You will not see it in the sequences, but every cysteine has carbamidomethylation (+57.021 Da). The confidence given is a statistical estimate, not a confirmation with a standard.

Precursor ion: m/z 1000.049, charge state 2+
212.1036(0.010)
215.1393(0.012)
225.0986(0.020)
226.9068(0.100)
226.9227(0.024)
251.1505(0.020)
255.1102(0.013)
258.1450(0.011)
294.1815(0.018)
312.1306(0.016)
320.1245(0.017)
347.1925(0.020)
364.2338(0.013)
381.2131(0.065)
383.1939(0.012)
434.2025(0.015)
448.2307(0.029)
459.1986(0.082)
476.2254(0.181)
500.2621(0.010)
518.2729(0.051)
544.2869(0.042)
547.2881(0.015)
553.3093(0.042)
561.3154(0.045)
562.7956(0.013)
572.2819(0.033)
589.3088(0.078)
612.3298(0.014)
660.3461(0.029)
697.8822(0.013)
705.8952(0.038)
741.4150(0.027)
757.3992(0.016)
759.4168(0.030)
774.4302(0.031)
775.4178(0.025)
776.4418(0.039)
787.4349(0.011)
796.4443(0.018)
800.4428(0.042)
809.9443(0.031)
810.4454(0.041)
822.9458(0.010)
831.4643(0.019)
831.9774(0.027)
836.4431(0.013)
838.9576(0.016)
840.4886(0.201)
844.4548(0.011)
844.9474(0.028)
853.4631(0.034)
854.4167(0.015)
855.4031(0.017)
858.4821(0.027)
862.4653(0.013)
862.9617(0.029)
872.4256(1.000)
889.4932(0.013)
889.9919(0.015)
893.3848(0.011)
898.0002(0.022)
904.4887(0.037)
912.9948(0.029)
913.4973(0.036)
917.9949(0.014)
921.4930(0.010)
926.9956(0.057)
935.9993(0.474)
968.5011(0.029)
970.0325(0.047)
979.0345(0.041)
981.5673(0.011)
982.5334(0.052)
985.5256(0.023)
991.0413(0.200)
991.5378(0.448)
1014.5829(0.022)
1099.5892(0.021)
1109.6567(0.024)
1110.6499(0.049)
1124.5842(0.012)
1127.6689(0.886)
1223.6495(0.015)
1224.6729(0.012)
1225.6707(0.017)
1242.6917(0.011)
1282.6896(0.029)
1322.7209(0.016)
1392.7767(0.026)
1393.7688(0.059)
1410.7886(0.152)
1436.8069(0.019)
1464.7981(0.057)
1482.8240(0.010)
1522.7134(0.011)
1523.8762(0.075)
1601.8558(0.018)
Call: FGDRIPADIRVVAAHSFK - 99%
Modifications: none | Elemental formula: C91H143N27O24 | Calculated monoisotopic mass: 1998.0799 Da | Backbone bonds with an ion: 15 of 17 | Measured neutral mass: 1998.083 Da | Residues the ladder does not order: F1-G2, P6-A7
Fragment matches: [(225.0986, "int HS"), (294.1815, "y2"), (320.1245, "b3"), (381.2131, "y3"), (448.2307, "a4"), (459.1986, "b4-NH3"), (476.2254, "b4"), (500.2621, "y4-H2O"), (518.2729, "y4"), (553.3093, "int PADIR"), (561.3154, "a5"), (562.7956, "b10-NH3++"), (572.2819, "b5-NH3"), (589.3088, "b5"), (612.3298, "b11-NH3++"), (660.3461, "y6"), (705.8952, "b13++"), (741.4150, "b14++"), (757.3992, "b7"), (759.4168, "y7"), (809.9443, "b15++"), (810.4454, "b15++ 13C"), (831.9774, "y15-NH3++"), (840.4886, "y15++"), (844.4548, "b16-H2O++"), (844.9474, "b16-NH3++"), (853.4631, "b16++"), (854.4167, "b8-H2O"), (855.4031, "b8-NH3"), (858.4821, "y8"), (872.4256, "b8"), (889.4932, "y16-NH3++"), (889.9919, "y16-NH3++ 13C"), (898.0002, "y16++"), (917.9949, "b17-H2O++"), (926.9956, "b17++"), (991.0413, "precursor-H2O++"), (991.5378, "precursor-NH3++"), (1014.5829, "y9"), (1109.6567, "y10-H2O"), (1110.6499, "y10-NH3"), (1124.5842, "b10-NH3"), (1127.6689, "y10"), (1223.6495, "b11-NH3"), (1225.6707, "y11-NH3"), (1242.6917, "y11"), (1322.7209, "b12-NH3"), (1392.7767, "b13-H2O"), (1393.7688, "b13-NH3"), (1410.7886, "b13"), (1464.7981, "b14-NH3"), (1523.8762, "y14"), (1601.8558, "b15-NH3")]

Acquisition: Sample source (organism): Doryteuthis pealeii. Digestion protease: trypsin. Instrument: Orbitrap Exploris 480, HCD.